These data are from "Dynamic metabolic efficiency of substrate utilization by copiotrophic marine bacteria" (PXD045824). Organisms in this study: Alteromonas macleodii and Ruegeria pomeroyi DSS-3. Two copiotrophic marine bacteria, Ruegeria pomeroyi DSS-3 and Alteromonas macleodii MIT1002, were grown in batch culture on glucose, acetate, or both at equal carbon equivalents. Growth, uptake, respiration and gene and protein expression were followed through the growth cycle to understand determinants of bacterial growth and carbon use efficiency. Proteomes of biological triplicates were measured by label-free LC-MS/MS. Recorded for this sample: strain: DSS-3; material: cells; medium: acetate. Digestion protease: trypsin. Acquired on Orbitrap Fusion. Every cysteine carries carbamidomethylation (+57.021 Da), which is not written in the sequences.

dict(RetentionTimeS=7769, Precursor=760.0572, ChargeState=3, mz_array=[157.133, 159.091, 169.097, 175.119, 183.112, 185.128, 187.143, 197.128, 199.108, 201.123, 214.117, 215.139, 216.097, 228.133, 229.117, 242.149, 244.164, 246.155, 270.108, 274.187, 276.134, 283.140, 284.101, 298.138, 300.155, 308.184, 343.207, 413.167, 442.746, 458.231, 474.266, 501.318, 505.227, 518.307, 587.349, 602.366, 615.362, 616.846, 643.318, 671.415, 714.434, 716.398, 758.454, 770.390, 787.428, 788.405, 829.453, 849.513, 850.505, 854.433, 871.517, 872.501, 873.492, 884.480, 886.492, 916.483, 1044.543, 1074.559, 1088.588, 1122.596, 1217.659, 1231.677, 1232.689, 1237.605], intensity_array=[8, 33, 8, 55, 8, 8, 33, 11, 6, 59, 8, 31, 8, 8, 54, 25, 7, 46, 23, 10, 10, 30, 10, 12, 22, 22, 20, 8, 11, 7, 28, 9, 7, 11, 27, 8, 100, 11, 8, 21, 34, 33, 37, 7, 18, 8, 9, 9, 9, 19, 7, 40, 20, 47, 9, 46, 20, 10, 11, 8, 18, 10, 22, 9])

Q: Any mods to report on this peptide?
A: No modifications to list.

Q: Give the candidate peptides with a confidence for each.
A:
  IDAPGQSFVATFQSDVPPFVR, 0.99

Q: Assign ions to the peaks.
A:
615.362	y5
201.123	a2
175.119	y1
229.117	b2
916.483	y8
714.434	y6
283.140	internal-PGQ
308.184	y5^2
300.155	b3
1044.543	y9
518.307	y4
274.187	y2
829.453	y7

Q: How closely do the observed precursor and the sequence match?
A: Against the calculated m/z of 760.0549, the error is +3.0 ppm.

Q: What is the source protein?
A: Enterobactin synthase component D (SPO0846, Q5LV56, Ruegeria pomeroyi), residues 180 to 200.

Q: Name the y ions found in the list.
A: y1, y2, y4, y5, y6, y7, y8 and y9.